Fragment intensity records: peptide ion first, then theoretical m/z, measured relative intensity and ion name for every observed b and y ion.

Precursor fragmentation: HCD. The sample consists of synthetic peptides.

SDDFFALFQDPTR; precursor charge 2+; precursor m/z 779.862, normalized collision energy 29
(763.373 100) [y6]
(947.495 91) [y8]
(876.457 68) [y7]
(318.093 49) [b3]
(1094.563 49) [y9]
(373.219 39) [y3]
(616.305 35) [y5]
(465.162 29) [b4]
(683.267 24) [b6]
(488.246 22) [y4]
(612.230 14) [b5]
(796.351 10) [b7]
(175.119 9) [y1]
(203.066 6) [b2]
(1241.631 6) [y10]

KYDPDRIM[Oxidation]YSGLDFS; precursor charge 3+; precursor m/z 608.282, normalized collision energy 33
(785.864 100) [b13^2+]
(407.193 70) [b3]
(106.050 53) [y1]
(671.808 44) [b11^2+]
(253.118 43) [y2]
(728.350 21) [b12^2+]
(292.166 14) [b2]
(643.298 13) [b10^2+]
(518.250 9) [b8^2+]
(599.782 8) [b9^2+]
(888.457 7) [b7]
(619.272 6) [b5]
(1035.493 6) [b8]
(859.398 4) [b14^2+]
(775.373 3) [b6]
(1570.721 3) [b13]
(504.245 2) [b4]
(1198.556 2) [b9]
(1342.610 2) [b11]
(388.190 1) [b6^2+]
(444.732 1) [b7^2+]

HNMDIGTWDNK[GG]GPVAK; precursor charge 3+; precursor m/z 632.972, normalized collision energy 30
(471.293 100) [y5]
(942.500 67) [y8]
(218.150 57) [y2]
(769.330 57) [b7]
(498.177 53) [b4]
(668.282 43) [b6]
(611.261 42) [b5]
(147.113 40) [y1]
(827.473 36) [y7]
(252.109 32) [b2]
(414.271 25) [y4]
(1128.580 21) [y9]
(713.430 16) [y6]
(564.793 14) [y9^2+]
(1070.436 12) [b9]
(471.754 10) [y8^2+]
(1184.479 10) [b10]
(317.218 9) [y3]
(383.150 8) [b3]

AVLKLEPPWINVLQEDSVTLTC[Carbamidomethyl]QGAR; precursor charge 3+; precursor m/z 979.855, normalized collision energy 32
(906.446 100) [y8]
(654.419 74) [b6]
(692.314 63) [y6]
(1207.574 43) [y11]
(1336.616 43) [y12]
(1034.603 39) [b9]
(805.398 37) [y7]
(1092.547 34) [y10]
(1464.675 33) [y13]
(591.267 29) [y5]
(1005.515 26) [y9]
(1577.759 24) [y14]
(680.903 19) [b12^2+]
(751.471 16) [b7]
(1147.687 16) [b10]
(525.376 15) [b5]
(1142.573 15) [y20^2+]
(631.369 13) [b11^2+]
(171.113 12) [b2]
(175.119 12) [y1]
(424.766 12) [b8^2+]
(517.805 12) [b9^2+]
(303.178 11) [y3]
(1261.730 11) [b11]
(574.347 10) [b10^2+]
(1360.799 10) [b12]
(431.236 9) [y4]
(412.292 7) [b4]
(376.239 6) [b7^2+]
(284.197 5) [b3]
(1473.883 5) [b13]
(923.509 4) [b16^2+]
(1790.870 4) [y16]
(246.156 3) [y2]
(848.524 3) [b8]

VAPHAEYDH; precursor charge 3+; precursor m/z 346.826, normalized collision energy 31
(156.077 100) [y1]
(386.156 83) [y6^2+]
(634.247 46) [y5]
(271.104 31) [y2]
(434.167 20) [y3]
(434.683 16) [y7^2+]
(563.210 15) [y4]
(171.113 14) [b2]
(771.306 12) [y6]
(470.201 2) [y8^2+]

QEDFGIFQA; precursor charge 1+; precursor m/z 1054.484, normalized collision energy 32
(577.225 100) [b5]
(373.135 77) [b3]
(690.309 62) [b6]
(258.108 55) [b2]
(365.182 48) [y3]
(520.204 40) [b4]
(218.114 35) [y2]

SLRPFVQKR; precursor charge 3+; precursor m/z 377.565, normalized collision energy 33
(175.119 100) [y1]
(601.346 73) [b5]
(431.272 67) [y3]
(357.224 34) [b3]
(303.214 26) [y2]
(465.785 24) [y7^2+]
(522.327 22) [y8^2+]
(530.341 17) [y4]
(774.462 12) [y6]
(700.414 8) [b6]
(201.123 7) [b2]
(677.409 7) [y5]
(179.116 6) [b3^2+]
(454.277 6) [b4]
(387.735 5) [y6^2+]
(227.642 2) [b4^2+]
(265.674 2) [y4^2+]
(152.111 1) [y2^2+]

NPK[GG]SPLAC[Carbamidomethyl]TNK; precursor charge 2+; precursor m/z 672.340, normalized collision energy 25
(615.319 100) [y10^2+]
(890.440 54) [y8]
(803.408 49) [y7]
(566.793 29) [y9^2+]
(454.241 23) [b3]
(541.273 16) [b4]
(1132.578 9) [y9]
(522.234 7) [y4]
(593.271 7) [y5]
(362.203 4) [y3]
(822.447 4) [b7]
(1083.525 4) [b9]
(147.113 3) [y1]
(261.156 3) [y2]
(751.410 3) [b6]
(982.477 3) [b8]
(212.103 2) [b2]
(706.355 2) [y6]
(1197.568 2) [b10]